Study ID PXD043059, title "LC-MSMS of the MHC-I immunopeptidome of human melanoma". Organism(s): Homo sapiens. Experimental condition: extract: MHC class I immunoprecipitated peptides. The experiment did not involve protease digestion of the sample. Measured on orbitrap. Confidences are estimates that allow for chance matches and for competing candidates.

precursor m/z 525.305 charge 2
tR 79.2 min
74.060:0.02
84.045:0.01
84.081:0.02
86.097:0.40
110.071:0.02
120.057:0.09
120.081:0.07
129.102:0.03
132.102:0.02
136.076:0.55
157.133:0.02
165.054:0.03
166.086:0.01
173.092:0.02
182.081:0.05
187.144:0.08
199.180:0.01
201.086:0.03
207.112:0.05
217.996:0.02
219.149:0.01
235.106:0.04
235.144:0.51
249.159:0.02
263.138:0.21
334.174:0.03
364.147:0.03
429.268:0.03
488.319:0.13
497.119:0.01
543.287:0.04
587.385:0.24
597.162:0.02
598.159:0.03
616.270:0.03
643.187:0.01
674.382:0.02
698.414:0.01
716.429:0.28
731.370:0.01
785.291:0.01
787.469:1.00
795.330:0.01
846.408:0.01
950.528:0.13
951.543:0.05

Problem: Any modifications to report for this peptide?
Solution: No, none to report.

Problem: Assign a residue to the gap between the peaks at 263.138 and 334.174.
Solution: The observed gap, 71.036, agrees with the residue mass of alanine (A), 71.037.

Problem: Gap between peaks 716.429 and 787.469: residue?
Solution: Subtraction gives 71.040, which matches the residue mass of alanine (A) (71.037).

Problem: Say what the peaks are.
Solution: [(132.102, "y1"), (488.319, "y4"), (587.385, "y5"), (716.429, "y6"), (787.469, "y7"), (950.528, "y8"), (263.138, "b2"), (334.174, "b3"), (698.414, "y6-18"), (235.144, "a2"), (173.092, "internal-AE-28"), (201.086, "internal-AE"), (207.112, "internal-YA-28"), (235.106, "internal-YA"), (364.147, "internal-YAE"), (84.045, "imm. E-18"), (86.097, "imm. L/I"), (136.076, "imm. Y")]

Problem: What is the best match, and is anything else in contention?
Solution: VYAEVSRLL, near certain

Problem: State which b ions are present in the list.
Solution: b2 and b3.

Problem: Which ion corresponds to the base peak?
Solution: m/z: 787.469 | Ion: y7 | Description: the last 7 residues (AEVSRLL), charge 1+

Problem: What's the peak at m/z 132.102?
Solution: The signal at m/z 132.102 corresponds to y1, namely the last residue (L), charge 1+.

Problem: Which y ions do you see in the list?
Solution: y1, y4, y5, y6, y7 and y8.